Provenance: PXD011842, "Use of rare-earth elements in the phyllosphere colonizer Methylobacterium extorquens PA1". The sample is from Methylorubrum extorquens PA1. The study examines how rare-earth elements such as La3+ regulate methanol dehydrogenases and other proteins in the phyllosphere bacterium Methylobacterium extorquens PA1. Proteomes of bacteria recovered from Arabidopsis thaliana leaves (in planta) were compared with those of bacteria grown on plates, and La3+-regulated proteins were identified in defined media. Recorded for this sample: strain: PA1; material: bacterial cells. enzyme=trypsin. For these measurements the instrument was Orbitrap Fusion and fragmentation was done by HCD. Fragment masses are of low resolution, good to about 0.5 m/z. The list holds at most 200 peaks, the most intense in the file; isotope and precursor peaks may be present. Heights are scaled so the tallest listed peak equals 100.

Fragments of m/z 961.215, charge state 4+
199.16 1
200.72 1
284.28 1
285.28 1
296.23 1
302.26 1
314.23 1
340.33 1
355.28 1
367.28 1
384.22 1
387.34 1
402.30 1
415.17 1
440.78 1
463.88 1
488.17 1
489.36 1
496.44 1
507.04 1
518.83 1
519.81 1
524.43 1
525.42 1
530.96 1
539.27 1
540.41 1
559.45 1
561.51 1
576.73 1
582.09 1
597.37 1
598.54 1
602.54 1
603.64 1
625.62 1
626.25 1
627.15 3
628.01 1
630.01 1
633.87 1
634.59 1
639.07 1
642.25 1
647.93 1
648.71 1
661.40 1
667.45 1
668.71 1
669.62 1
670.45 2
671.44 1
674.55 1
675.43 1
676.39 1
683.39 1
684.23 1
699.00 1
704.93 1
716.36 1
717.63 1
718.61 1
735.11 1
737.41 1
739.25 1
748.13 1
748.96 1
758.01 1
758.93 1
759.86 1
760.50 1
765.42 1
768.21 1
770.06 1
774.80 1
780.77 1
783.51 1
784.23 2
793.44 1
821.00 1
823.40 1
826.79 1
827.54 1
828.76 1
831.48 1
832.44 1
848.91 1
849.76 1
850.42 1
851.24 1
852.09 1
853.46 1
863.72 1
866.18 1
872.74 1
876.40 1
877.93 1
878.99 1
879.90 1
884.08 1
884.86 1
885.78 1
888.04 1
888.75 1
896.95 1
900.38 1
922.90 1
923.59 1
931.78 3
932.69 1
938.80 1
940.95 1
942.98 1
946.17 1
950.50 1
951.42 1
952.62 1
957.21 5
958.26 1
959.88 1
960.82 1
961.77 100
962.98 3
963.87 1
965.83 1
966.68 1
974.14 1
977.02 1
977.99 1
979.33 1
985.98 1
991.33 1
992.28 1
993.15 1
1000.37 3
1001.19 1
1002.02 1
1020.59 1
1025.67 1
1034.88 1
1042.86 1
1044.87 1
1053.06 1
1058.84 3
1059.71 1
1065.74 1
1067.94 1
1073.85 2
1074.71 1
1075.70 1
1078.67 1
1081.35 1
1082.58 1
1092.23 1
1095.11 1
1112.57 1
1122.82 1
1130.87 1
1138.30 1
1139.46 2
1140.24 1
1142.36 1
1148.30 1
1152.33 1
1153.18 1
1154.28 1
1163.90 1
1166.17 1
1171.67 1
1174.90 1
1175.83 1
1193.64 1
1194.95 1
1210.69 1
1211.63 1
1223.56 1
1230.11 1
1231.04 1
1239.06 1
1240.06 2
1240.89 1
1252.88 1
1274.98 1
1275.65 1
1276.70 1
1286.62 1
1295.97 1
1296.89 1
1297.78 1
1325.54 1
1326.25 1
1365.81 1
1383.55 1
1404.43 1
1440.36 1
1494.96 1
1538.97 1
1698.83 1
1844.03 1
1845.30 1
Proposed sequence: VMRPGEPPTLDTAEAMFHSLFFDSERYDLSAVGR (99%)
Modifications: none; Intensity explained: 16%; Backbone bonds with an ion: 14 of 33
Peak assignments: {"402.30": "y4", "627.15": "y11^2+", "888.04": "y15^2+", "931.78": "y16^2+", "1000.37": "y17^2+", "1073.85": "y18^2+", "716.36": "y18^3+", "1139.46": "y19^2+", "759.86": "y19^3+", "1174.90": "y20^2+", "1239.06": "y21^2+", "826.79": "y21^3+", "1274.98": "y22^2+", "850.42": "y22^3+", "884.08": "y23^3+", "387.34": "b3", "670.45": "b6", "1078.67": "b10", "1193.64": "b11", "647.93": "b12^2+", "1365.81": "b13", "683.39": "b13^2+", "748.13": "b14^2+", "922.90": "b17^2+", "1034.88": "b19^2+", "1295.97": "b23^2+", "671.44": "b6 isotope"}